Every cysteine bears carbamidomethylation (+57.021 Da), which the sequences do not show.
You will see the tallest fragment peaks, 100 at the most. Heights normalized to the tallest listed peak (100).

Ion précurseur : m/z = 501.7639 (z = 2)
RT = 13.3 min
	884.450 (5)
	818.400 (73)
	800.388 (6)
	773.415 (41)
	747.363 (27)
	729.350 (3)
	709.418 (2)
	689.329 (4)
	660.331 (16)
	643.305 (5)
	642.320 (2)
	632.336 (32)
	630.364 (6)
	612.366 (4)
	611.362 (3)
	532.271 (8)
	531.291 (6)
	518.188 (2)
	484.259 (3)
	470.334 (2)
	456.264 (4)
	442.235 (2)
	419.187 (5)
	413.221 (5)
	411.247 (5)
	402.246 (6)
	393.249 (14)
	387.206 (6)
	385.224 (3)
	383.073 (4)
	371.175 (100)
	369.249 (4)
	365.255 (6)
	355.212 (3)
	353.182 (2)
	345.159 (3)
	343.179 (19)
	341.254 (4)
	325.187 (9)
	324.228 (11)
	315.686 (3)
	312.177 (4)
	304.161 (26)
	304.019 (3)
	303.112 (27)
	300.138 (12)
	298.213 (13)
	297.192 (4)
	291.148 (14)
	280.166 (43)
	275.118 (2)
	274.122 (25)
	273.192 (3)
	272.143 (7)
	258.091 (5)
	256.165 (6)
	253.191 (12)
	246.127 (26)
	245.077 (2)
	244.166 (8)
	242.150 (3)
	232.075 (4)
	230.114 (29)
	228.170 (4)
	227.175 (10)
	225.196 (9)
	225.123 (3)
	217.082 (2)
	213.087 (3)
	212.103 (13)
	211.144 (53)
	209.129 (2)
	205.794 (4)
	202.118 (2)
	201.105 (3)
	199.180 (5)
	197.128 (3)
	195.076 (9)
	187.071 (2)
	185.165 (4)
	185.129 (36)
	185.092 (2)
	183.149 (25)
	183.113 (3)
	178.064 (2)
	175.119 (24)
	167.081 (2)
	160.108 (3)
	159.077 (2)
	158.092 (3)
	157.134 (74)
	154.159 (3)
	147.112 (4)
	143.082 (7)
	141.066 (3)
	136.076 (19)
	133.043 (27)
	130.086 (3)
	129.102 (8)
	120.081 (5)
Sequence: ALADTENLR
Certainty: 95%
Formula: C41H71N13O16
Monoisotopic mass: 1001.5142 Da
Precursor error: -0.9 ppm
Cleavages seen: 6 of 8
Protein's organism: Homo sapiens
Measured neutral mass: 1001.513 Da
Interpreted peaks: 157.134: a2 | 818.400: y7 | 185.129: b2 | 632.336: y5 | 747.363: y6 | 175.119: y1 | 256.165: b3 | 531.291: y4 | 800.388: y7-18 | 402.246: y3 | 228.170: a3 | 158.092: y1-17 | 729.350: y6-18 | 353.182: b4-18
Apparently also in the isolation window: TQLQLDER (2+, m/z 501.76): 230.114: b2 | 304.161: y2 | 419.187: y3 | 532.271: y4 | 660.331: y5 | 773.415: y6

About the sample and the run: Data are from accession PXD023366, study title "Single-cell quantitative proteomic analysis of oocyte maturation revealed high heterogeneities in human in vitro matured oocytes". Source organism: Homo sapiens. Experimental condition: material: oocyte (single cell); time: germinal vesicle stage; treatment: none (immature). The sample was digested using trypsin. The mass spectrometer used was Q Exactive HF, with HCD as the fragmentation method.